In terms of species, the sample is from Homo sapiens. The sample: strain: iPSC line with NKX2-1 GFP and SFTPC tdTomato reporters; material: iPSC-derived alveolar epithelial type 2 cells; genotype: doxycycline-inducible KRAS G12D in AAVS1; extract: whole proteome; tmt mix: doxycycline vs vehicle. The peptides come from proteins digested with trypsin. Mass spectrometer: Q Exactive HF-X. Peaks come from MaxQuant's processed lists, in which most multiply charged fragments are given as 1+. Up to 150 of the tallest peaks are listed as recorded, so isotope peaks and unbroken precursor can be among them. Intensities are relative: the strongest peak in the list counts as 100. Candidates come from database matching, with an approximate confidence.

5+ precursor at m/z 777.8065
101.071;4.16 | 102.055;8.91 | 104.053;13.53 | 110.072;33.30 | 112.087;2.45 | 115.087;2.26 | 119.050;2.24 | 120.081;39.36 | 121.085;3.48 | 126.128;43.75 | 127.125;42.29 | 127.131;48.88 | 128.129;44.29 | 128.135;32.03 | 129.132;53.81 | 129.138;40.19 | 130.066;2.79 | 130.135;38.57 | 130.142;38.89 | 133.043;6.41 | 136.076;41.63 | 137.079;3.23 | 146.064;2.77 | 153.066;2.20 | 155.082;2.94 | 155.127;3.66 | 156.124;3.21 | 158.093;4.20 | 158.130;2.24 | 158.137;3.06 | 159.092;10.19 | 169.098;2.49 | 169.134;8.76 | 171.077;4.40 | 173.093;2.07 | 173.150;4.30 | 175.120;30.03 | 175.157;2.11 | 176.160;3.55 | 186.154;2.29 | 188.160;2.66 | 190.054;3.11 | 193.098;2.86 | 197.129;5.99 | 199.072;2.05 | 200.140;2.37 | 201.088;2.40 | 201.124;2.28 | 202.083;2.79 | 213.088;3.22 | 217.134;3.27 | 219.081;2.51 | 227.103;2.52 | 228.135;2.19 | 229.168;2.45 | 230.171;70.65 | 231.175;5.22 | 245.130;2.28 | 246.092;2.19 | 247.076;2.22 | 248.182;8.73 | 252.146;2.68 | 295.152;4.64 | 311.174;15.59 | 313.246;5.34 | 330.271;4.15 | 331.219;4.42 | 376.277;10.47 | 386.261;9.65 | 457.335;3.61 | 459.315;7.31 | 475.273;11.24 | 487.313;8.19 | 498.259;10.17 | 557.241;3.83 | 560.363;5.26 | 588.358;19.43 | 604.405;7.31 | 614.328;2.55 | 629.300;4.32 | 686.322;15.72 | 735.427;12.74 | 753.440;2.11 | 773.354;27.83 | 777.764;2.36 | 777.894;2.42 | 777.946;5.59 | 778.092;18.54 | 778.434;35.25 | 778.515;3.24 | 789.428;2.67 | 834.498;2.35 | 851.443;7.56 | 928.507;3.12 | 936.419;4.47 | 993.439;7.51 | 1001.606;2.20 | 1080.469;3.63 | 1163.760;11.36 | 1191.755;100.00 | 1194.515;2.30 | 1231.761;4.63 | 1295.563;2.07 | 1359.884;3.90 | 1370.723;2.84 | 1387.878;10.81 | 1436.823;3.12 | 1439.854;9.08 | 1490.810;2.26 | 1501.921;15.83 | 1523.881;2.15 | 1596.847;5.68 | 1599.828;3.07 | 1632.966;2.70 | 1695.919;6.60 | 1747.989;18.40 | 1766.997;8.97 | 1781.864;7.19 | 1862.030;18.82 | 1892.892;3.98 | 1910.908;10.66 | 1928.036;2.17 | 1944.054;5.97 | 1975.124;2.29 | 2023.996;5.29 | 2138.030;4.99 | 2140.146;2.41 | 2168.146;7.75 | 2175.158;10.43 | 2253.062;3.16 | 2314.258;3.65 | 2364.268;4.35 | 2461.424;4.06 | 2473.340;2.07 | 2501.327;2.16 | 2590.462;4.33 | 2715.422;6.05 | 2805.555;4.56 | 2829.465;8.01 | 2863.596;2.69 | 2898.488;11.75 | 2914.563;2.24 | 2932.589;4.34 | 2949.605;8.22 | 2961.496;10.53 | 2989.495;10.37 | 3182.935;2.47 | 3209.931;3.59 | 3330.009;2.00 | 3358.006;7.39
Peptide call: (+229.16)-TSGIFVK(+229.16)PVNMDNLEK(+229.16)ETNSGYSGMWHR (0.99)
Mods: a TMT 6/10/11-plex tag on the N-terminus, a TMT 6/10/11-plex tag on K7 and a TMT 6/10/11-plex tag on K16; Molecular formula: C163[13C]12H273N42[15N]3O50S2; Theoretical neutral mass: 3883.9958 Da; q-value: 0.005; Organism: Homo sapiens; Measured neutral mass: 3883.996 Da
Peak annotations: imm(E) 102.055, imm(M) 104.053, imm(H) 110.072, imm(R-NH3) 112.087, imm(F) 120.081, imm(F) iso1 121.085, reporter 126.128, reporter 127.125, reporter 127.131, reporter 128.129, reporter 128.135, reporter 129.132, reporter 129.138, reporter 130.135, reporter 130.142, imm(Y) 136.076, imm(Y) iso1 137.079, y1-NH3 158.093, imm(W) 159.092, int(PV-CO) 169.134, y1 175.120, int(PV) 197.129, int(NL-CO) 200.140, int(NS) 202.083, int(MD-CO) 219.081, int(NL) 228.135, intact tag 230.171, intact tag iso1 231.175, int(NM) 246.092, int(MD) 247.076, y2-NH3 295.152, int(PVN) 311.174, b1 331.219, int(VK(+229.16)) 457.335, int(EK(+229.16)-CO) 459.315, b3 475.273, int(EK(+229.16)) 487.313, y3 498.259, int(PVNMD) 557.241, a4 560.363, b4 588.358, int(FVK(+229.16)) 604.405, y4 629.300, y5 686.322, b5 735.427, y6 773.354, b6 834.498, y7 936.419, y8 993.439, y9 1080.469, a7 1163.760, b7 1191.755, y10 1194.515, y11 1295.563, a9 1359.884, b9 1387.878, b10 1501.921, b11 1632.966, b12 1747.989, y13 1781.864, b13 1862.030, y14-H2O 1892.892, y14 1910.908, b14 1975.124, y15 2023.996, y16 2138.030, y17 2253.062, b16 2461.424, b17 2590.462, b19 2805.555, b21-NH3 2932.589, b21 2949.605